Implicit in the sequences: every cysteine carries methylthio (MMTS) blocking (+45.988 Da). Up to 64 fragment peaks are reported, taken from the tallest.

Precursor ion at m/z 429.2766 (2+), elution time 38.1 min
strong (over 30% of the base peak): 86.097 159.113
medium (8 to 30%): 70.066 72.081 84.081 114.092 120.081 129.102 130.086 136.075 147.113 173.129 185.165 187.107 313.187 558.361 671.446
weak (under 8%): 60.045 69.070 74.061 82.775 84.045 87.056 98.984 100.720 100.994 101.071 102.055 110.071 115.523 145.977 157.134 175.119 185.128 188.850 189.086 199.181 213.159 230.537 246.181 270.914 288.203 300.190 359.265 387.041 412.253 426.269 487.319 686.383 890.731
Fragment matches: y1 147.113 | y2 246.181 | y3 359.265 | y4 487.319 | y5 558.361 | y6 671.446 | b2 187.107 | b3 300.190 | y1-H2O 129.102 | y1-NH3 130.086 | a1 60.045 | a2 159.113 | int. LA-CO 157.134 | int. LA 185.128 | int. VL-CO 185.165 | int. VL 213.159 | int. LAQ 313.187 | int. VLAQ 412.253 | int. LAQL 426.269 | Imm-V 72.081 | Imm-Q-NH3 84.045 | Imm-K-NH3 84.081 | Imm-L/I 86.097 | Imm-Q 101.071
Proposed sequence: SVLAQLVK [secure, 99%]
Modified residues: none | Chemical formula: C39H72N10O11 | Theoretical neutral mass: 856.5382 Da | Intensity explained: 75% | Cleavages seen: 6 of 7 | Protein: Uncharacterized protein LOC113469200 (LOC113469200, A0A3Q0J728) | Position in protein: 52-59 | Organism: Diaphorina citri

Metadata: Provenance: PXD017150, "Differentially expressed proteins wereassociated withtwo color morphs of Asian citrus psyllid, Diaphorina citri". Taxon: Diaphorina citri. Enzyme used for proteolysis: trypsin. MS instrument: Q Exactive.